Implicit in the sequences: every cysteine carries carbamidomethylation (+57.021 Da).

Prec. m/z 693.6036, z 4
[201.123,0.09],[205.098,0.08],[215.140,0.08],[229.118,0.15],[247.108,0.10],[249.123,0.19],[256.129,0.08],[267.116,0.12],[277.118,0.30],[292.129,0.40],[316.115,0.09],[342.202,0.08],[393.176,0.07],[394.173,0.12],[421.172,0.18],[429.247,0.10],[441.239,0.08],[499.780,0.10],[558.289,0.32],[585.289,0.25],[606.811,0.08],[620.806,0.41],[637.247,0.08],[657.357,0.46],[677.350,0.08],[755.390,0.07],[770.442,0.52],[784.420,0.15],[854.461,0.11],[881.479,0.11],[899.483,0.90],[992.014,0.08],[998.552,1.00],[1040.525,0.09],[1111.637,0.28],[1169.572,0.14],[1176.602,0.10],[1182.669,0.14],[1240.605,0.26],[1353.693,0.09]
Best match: SGFEPASLKEEVGEEAIVELVEN(-nh3)GKK
How sure: 35%
Lower-ranked matches: another sequence or form (confidence 65%)
Annotation: 429.247 -> y4, 558.289 -> y5, 657.357 -> y6, 770.442 -> y7, 899.483 -> y8, 998.552 -> y9, 499.780 -> y9²⁺, 1111.637 -> y10, 1182.669 -> y11, 992.014 -> y18²⁺, 784.420 -> y22³⁺, 292.129 -> b3, 421.172 -> b4, 881.479 -> y8-H2O, 441.239 -> y8-H2O²⁺, 393.176 -> a4, 201.123 -> int. SL, 205.098 -> int. GF, 229.118 -> int. EV, 249.123 -> int. FE-CO, 256.129 -> int. PAS, 277.118 -> int. FE, 316.115 -> int. GEE, 342.202 -> int. IVE

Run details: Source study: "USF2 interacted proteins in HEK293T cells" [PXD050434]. Source species: Homo sapiens. Experimental condition: strain: HEK293T; material: cells; genotype: overexpression of GFP-USF2; treatment: GFP-Trap pull-down (bait GFP-USF2); extract: GFP-Trap eluate. Proteins were digested with trypsin. Spectra from Orbitrap Exploris 240, fragmentation method HCD.